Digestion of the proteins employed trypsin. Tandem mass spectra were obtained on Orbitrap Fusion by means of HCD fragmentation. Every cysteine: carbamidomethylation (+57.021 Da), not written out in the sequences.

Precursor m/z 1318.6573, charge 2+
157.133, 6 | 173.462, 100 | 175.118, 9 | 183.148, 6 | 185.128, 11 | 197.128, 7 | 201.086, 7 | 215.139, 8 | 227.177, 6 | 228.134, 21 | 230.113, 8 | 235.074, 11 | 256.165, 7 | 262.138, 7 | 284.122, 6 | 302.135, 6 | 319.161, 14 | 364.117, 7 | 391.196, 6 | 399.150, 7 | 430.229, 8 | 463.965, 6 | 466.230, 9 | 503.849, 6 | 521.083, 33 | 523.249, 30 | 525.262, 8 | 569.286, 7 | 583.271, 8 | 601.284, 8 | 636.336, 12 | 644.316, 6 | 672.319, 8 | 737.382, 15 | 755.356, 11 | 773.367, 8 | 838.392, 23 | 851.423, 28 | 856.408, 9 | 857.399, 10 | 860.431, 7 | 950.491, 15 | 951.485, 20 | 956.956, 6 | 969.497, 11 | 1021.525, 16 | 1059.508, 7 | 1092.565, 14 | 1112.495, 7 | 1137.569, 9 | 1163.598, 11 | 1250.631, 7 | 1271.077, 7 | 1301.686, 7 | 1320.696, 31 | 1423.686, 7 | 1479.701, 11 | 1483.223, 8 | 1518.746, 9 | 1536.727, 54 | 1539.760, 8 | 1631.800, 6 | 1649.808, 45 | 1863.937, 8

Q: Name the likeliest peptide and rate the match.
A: {"ALAETDATTIIGGGDSAAAVNTLGFGDK": "99%"}

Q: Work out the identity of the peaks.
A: 1536.727 [y17], 1649.808 [y18], 523.249 [y5], 851.423 [y8], 228.134 [internal IGG], 1021.525 [y10], 950.491 [y9], 737.382 [y7], 1092.565 [y11], 319.161 [y3], 636.336 [y6], 755.356 [b8-H2O], 185.128 [b2], 1479.701 [y16], 1163.598 [y12], 856.408 [b9-H2O], 466.230 [y4], 1863.937 [y20], 230.113 [internal SAA], 773.367 [b8], 215.139 [internal TI], 672.319 [b7], 601.284 [b6], 583.271 [b6-H2O], 256.165 [b3], 1250.631 [y13], 197.128 [internal TI-H2O], 262.138 [y2], 201.086 [internal AE], 1631.800 [y18-H2O], 157.133 [a2], 227.177 [internal II], 302.135 [y3-NH3]